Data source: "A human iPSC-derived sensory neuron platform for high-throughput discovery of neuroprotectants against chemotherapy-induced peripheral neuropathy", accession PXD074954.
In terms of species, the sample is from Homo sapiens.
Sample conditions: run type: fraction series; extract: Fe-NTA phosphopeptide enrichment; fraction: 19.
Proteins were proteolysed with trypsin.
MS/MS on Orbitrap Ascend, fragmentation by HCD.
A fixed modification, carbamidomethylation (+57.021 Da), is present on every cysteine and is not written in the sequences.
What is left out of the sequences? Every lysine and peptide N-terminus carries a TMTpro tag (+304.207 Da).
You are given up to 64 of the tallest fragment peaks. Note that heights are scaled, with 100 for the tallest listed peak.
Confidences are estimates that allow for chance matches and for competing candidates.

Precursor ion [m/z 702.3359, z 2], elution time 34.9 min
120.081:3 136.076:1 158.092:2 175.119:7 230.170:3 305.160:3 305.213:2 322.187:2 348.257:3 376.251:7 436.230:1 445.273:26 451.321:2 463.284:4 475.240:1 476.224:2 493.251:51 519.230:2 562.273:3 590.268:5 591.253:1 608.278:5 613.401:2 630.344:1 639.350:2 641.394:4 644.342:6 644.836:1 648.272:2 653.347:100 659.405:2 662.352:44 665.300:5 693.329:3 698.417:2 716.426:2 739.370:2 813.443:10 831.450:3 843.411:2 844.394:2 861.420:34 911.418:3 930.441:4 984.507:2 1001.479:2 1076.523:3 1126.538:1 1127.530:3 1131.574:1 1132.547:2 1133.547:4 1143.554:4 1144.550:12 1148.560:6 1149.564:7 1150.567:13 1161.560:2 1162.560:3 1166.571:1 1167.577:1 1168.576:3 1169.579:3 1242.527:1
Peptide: AS[Phospho]PVGDGNFR, high
Chemical formula: C51[13C]7H92N15[15N]2O21P
Calculated monoisotopic mass: 1402.6567 Da
Error: +0.4 ppm
Explained intensity: 67%
Backbone bonds with an ion: 8 of 9
From protein: C2 domain-containing protein 5 (C2CD5, Q86YS7)
Precursor neutral mass: 1402.657 Da
Residues the ladder does not order: P3-V4
Annotation: 120.081: imm(F) | 158.092: y1-NH3 | 175.119: y1 | 305.160: y2-NH3 | 305.213: intact tag | 322.187: y2 | 348.257: a1 | 376.251: b1 | 436.230: y3 | 445.273: b2-H3PO4 | 475.240: y4-H2O | 476.224: y4-NH3 | 493.251: y4 | 590.268: y5-H2O | 591.253: y5-NH3 | 608.278: y5 | 641.394: b4-H3PO4 | 648.272: y6-NH3 | 653.347: precursor-H3PO4^2 | 665.300: y6 | 693.329: precursor-H2O^2 | 698.417: b5-H3PO4 | 739.370: b4 | 813.443: b6-H3PO4 | 843.411: y8-H2O | 844.394: y8-NH3 | 861.420: y8 | 911.418: b6 | 930.441: y9-H3PO4 | 984.507: b8-H3PO4 | 1131.574: b9-H3PO4